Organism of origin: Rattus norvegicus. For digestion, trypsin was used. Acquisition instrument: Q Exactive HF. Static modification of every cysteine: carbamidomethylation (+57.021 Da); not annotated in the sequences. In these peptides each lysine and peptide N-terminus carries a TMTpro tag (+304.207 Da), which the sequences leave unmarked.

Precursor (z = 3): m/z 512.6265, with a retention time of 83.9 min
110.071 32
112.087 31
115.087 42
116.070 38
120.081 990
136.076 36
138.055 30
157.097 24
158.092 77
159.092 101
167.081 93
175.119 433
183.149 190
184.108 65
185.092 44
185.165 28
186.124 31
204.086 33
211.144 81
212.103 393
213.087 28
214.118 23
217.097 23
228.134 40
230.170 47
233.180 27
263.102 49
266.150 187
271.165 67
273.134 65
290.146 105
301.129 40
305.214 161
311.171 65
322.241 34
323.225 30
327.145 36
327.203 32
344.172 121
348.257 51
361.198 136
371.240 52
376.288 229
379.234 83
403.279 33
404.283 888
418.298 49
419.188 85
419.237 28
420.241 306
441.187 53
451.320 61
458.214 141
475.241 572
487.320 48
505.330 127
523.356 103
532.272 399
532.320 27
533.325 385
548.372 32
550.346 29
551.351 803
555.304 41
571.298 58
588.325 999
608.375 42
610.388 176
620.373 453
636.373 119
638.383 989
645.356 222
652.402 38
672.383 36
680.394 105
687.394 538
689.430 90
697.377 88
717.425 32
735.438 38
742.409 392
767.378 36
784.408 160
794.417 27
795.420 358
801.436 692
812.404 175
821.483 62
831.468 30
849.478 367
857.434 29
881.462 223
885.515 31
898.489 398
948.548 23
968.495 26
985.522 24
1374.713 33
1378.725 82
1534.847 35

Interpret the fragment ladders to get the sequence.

The precursor at m/z 512.6265 with charge 3+ has a neutral mass of 1534.858 Da.

y-ion ladder, read starting at the C-terminus, from H2O plus a proton (19.018):
y1 175.119: +156.101 = R
y2 361.198: +186.079 = W
y3 475.241: +114.043 = N
y4 588.325: +113.084 = L/I
y5 687.394: +99.069 = V
y6 801.436: +114.042 = N
y7 898.489: +97.053 = P
y8 985.522: +87.033 = S
Intact peptide (MH+) less the final y ion: 550.34 = a gap that fits F + V, after taking off the terminal +304.21 (order open)

b series (read from the N-terminus; start 1.007, a proton):
b1 404.283: +403.276 = V with the terminal +304.21
b2 551.351: +147.068 = F
b3 638.383: +87.032 = S
b4 735.438: +97.055 = P
b5 849.478: +114.040 = N
b6 948.548: +99.070 = V

The peptide comes out as VFSPNVLNWR, calculated mass 1534.858 Da. The mass differences alone cannot distinguish L from I.

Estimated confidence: 0.99
Fragment assignments:
Imm-R-NH3: 112.087
Imm-F: 120.081
int(SP-CO): 157.097
y_1-NH3+: 158.092
Imm-W: 159.092
int(SP-H2O): 167.081
y_1+: 175.119
int(PN-CO): 184.108
int(SP): 185.092
int(NV-CO): 186.124
int(PN): 212.103
int(NV): 214.118
int(LN): 228.134
int(NW-CO): 273.134
int(NW): 301.129
cleaved tag: 305.214
int(PNV): 311.171
int(NVL): 327.203
y_2-NH3+: 344.172
y_2+: 361.198
a_1+: 376.288
b_1+: 404.283
y_3-NH3+: 458.214
y_3+: 475.241
a_2+: 523.356
b_2+: 551.351
y_4-NH3+: 571.298
y_4+: 588.325
a_3+: 610.388
b_3-H2O+: 620.373
b_3+: 638.383
y_5+: 687.394
b_4-H2O+: 717.425
b_4+: 735.438
y_6-NH3+: 784.408
y_6+: 801.436
a_5+: 821.483
b_5-H2O+: 831.468
b_5+: 849.478
y_7-NH3+: 881.462
y_7+: 898.489
b_6+: 948.548
y_8-NH3+: 968.495
y_8+: 985.522